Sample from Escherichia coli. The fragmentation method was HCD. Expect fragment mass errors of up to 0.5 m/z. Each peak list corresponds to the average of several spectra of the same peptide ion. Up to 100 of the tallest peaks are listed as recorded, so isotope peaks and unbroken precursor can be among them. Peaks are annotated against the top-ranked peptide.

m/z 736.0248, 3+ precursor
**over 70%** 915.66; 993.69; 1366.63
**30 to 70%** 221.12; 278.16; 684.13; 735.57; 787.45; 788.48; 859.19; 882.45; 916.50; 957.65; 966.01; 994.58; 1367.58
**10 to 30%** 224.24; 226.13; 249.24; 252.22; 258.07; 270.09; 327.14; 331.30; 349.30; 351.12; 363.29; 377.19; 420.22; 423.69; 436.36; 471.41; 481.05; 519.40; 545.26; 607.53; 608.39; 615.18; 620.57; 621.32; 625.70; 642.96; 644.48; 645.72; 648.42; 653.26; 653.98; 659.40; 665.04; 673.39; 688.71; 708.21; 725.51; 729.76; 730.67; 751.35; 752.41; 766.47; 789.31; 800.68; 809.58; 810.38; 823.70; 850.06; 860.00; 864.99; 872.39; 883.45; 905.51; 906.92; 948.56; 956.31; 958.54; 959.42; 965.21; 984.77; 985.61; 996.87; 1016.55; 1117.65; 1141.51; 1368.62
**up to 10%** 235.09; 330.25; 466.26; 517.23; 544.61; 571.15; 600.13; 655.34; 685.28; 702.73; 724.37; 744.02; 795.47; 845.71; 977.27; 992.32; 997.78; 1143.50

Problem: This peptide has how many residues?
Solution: 20 residues in total.

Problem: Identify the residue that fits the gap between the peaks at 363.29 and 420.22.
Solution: The distance between the peaks is 56.93, which fits the residue mass of glycine (G), 57.02.

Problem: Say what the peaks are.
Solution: 221.12 = b2, 278.16 = b3, 363.29 = y3, 377.19 = b4, 420.22 = y4, 519.40 = y5, 648.42 = y6, 653.98 = b12-H2O 2+, 684.13 = y12 2+, 752.41 = y13 2+, 795.47 = y7, 809.58 = y14 2+, 859.19 = y15 2+, 882.45 = y8, 883.45 = y8 M+1, 915.66 = y16 2+, 965.21 = y17 2+, 966.01 = b18 2+, 993.69 = y18 2+, 1141.51 = y10, 1366.63 = y12, 1367.58 = y12 M+1

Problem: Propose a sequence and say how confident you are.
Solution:
1) GYGVLVNHPQC(cam)VSFEVGSEK 99%

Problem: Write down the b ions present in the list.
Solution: b2, b3, b4 and b18.

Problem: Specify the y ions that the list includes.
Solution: y3, y4, y5, y6, y7, y8, y10, y12, y13, y14, y15, y16, y17 and y18.

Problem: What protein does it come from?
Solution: Alpha-xylosidase (yicI, P31434), residues 205 to 224.

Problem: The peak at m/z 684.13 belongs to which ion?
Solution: That peak, m/z 684.13, is y12 2+: the last 12 residues (PQCVSFEVGSEK), charge 2+.